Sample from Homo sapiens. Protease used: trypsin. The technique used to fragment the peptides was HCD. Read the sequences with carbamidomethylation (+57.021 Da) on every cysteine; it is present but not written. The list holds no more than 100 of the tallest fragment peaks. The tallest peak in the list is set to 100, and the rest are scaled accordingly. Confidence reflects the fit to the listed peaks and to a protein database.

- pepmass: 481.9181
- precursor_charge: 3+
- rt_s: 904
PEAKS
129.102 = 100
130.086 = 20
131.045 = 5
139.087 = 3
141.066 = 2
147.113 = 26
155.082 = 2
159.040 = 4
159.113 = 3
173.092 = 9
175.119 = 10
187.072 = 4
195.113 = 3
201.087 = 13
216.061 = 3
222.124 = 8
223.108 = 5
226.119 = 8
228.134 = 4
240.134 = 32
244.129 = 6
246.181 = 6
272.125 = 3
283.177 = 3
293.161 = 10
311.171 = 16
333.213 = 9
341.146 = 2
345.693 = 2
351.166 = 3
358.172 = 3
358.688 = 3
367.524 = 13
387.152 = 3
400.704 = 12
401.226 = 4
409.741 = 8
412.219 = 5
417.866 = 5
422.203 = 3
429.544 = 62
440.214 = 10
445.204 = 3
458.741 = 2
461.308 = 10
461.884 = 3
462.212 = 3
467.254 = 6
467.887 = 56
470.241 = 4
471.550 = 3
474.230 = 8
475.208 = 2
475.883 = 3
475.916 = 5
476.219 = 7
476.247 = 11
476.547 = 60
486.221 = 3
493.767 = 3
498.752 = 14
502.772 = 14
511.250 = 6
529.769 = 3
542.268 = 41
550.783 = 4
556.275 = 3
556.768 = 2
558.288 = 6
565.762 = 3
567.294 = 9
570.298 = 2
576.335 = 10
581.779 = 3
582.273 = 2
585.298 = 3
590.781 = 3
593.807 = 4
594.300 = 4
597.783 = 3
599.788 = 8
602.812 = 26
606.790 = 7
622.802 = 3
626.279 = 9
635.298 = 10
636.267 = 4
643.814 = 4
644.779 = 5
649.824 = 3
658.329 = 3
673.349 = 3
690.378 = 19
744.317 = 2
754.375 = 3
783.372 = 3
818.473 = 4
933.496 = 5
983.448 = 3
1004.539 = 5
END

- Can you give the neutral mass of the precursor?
  Neutral mass = 3 × (m/z − 1.00728) = 1442.732 Da.

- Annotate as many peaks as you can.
  y1 +K 147.113, y2 +V 246.181, y3 +S 333.213, y4 +K 461.308, y5 +D 576.335, y6 +N 690.378, y6 2+ 345.693, y7 +K 818.473, y7 2+ 409.741, y8 +D 933.496, y8 2+ 467.254, y9 +A 1004.539, y9 2+ 502.772, y10 2+ +E 567.294, y11 2+ +A 602.812, b2 +(pyro)-QK 240.134, b3 +A 311.171, b4 +E 440.214, b5 +A 511.250, b6 +D 626.279, b7 +K 754.375, b9 +ND 983.448, b10 2+ +K 556.275, b11 2+ +S 599.788, y1-H2O 129.102, y1-NH3 130.086, y6-NH3 673.349, y7-NH3 2+ 401.226, y8-NH3 2+ 458.741, y9-H2O 2+ 493.767, y10-H2O 2+ 558.288, y11-H2O 2+ 593.807, y11-NH3 2+ 594.300, b2-H2O 222.124, b2-NH3 223.108, b3-H2O 293.161, b4-H2O 422.203, b11-H2O 2+ 590.781, a3 283.177, a4 412.219, prec-H2O 3+ 475.916, prec-NH3 3+ 476.247, internal AEA 272.125, internal DKN 358.172, internal AEAD 387.152, internal NDKS 445.204

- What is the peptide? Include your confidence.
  {"(pyro)-QKAEADKNDKSVK": "99%"}

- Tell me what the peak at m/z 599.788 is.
  m/z 599.788 is identified as b11 2+, representing the first 11 residues (QKAEADKNDKS), charge 2+.

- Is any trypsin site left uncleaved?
  3 missed, following K2, K7 and K10.

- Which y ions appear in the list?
  y1, y2, y3, y4, y5, y6, y7, y8, y9, y10 and y11.